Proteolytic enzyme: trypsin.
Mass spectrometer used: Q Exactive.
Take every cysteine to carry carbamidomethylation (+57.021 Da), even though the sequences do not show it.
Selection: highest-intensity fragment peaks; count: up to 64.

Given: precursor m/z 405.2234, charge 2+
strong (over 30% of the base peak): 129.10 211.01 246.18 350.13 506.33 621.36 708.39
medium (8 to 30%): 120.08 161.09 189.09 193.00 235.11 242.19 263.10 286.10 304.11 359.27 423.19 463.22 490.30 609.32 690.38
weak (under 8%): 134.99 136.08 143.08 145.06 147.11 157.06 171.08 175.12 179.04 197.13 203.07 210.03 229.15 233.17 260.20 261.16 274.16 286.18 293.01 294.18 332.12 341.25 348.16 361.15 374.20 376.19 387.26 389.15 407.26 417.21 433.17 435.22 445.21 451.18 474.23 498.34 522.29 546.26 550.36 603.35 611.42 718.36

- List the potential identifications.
  TSDFLKV - firm

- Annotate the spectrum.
  246.18 = y2, 359.27 = y3, 506.33 = y4, 621.36 = y5, 708.39 = y6, 189.09 = b2, 304.11 = b3, 451.18 = b4, 229.15 = y2-NH3, 341.25 = y3-H2O, 603.35 = y5-H2O, 690.38 = y6-H2O, 171.08 = b2-H2O, 286.10 = b3-H2O, 433.17 = b4-H2O, 546.26 = b5-H2O, 161.09 = a2, 423.19 = a4, 203.07 = int SD, 233.17 = int FL-CO, 235.11 = int DF-CO, 242.19 = int LK, 261.16 = int FL, 263.10 = int DF, 332.12 = int SDF-H2O, 350.13 = int SDF, 376.19 = int DFL, 463.22 = int SDFL, 120.08 = immonium F

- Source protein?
  Actin-related protein 2/3 complex subunit 2 (ARPC2, O15144), residues 270 to 276.

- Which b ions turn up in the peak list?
  b2, b3 and b4.

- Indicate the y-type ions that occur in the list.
  y2, y3, y4, y5 and y6.

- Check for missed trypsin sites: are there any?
  After K6; 1 in total.